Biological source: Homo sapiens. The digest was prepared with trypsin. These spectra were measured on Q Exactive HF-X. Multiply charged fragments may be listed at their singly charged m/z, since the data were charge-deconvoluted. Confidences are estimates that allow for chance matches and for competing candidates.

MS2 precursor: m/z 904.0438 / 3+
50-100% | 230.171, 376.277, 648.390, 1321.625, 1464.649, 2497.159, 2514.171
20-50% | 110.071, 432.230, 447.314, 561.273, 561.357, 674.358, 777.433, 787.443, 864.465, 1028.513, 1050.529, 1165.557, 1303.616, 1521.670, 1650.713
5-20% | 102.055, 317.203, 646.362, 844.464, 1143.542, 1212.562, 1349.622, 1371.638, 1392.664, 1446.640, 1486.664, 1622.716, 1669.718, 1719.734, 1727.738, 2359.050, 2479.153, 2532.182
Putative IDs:
  [+229.1629]-SDELLGS[+79.9663]DDS[+79.9663]HDGESESNAK[+229.1629] (99%)
Mods: a TMT 6/10/11-plex tag on the N-terminus, phosphorylation on S7, phosphorylation on S10 and a TMT 6/10/11-plex tag on K20; Molecular formula: C97[13C]8H168N26[15N]2O51P2; Calculated mass: 2709.1098 Da; Mass error: -0.1 ppm; Explained intensity: 60%; Backbone bonds with an ion: 14 of 19; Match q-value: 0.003; Protein match: Breast cancer type 1 susceptibility protein (BRCA1, P38398); Measured neutral mass: 2709.110 Da
Marked peaks: 102.055 is E immonium, 110.071 is H immonium, 230.171 is whole tag, 317.203 is b1, 376.277 is y1, 432.230 is b2, 447.314 is y2, 561.273 is b3, 561.357 is y3, 646.362 is a4, 648.390 is y4, 674.358 is b4, 777.433 is y5, 787.443 is b5, 844.464 is b6, 864.465 is y6, 1028.513 is b8-98, 1050.529 is y8, 1143.542 is b9-98, 1165.557 is y9, 1371.638 is y11-98, 1486.664 is y12-98